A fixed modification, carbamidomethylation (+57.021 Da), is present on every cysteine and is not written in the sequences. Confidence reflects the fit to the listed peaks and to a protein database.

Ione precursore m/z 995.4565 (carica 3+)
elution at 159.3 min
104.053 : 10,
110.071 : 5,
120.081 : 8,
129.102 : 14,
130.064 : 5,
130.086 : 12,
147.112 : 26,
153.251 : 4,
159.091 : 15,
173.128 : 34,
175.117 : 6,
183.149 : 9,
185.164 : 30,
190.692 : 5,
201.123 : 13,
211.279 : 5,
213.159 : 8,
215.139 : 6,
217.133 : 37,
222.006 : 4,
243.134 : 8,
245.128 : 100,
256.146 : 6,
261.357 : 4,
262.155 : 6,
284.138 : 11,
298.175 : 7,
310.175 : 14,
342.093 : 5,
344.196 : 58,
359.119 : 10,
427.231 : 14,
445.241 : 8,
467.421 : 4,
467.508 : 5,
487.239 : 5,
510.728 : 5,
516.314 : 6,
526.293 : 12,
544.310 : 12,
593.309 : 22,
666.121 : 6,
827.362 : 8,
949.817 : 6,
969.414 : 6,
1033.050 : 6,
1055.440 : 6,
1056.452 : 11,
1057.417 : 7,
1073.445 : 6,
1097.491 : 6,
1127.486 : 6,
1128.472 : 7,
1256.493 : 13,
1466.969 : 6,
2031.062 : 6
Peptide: TVPFVPISGWNGDNMIEASTN[+0.9840]CPWYK (good, 90%)
Calculated mass: 2983.3521 Da; Intensity explained: 45%; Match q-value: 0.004; Measured neutral mass: 2983.348 Da; Residues the ladder does not order: T1-V2, P6-E17, T20-C22, P23-W24
Identified fragments: {"344.20": "internal VPF", "173.13": "a_2", "147.11": "y_1", "593.31": "y_4", "159.09": "imm W", "427.23": "b_4-H2O", "310.18": "y_2", "129.10": "y_1-H2O", "201.12": "b_2", "130.09": "y_1-NH3", "526.29": "b_5-H2O", "544.31": "b_5", "1056.45": "y_8", "104.05": "imm M", "445.24": "b_4", "120.08": "imm F", "298.18": "b_3", "516.31": "a_5", "1127.49": "y_9", "969.41": "y_7"}

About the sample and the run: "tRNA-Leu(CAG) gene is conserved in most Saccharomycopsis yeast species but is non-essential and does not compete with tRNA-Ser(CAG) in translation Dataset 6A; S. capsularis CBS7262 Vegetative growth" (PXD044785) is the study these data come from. The sample under study is from Saccharomycopsis capsularis. Conditions of this sample: strain: CBS7262; material: cells; time: vegetative growth, 3 days; medium: YPD agar. Digestion of the proteins employed trypsin. Instrument = Q Exactive; fragmentation = HCD.